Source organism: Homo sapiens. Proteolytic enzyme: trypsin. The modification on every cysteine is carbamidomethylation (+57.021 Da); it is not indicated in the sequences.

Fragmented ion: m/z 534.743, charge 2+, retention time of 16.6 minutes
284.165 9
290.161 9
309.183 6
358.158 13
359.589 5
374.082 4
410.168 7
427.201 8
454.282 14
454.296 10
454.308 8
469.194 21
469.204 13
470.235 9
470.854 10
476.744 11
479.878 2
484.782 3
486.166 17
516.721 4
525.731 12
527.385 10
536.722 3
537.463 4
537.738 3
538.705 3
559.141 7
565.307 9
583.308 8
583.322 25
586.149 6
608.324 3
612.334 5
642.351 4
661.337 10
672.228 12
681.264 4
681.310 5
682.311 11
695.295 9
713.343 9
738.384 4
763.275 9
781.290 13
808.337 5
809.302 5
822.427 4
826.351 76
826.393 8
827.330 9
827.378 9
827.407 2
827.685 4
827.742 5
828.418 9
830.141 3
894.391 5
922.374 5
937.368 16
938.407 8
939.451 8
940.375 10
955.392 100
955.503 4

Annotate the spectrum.
454.282 [y4] | 583.322 [y5] | 826.351 [y6] | 955.392 [y7] | 486.166 [b3] | 672.228 [b5] | 922.374 [b7] | 565.307 [y5-H2O] | 808.337 [y6-H2O] | 469.194 [y7-H2O++] | 525.731 [precursor-H2O++]

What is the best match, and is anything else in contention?
LEY[Phospho]EGLHK (prob. 99%)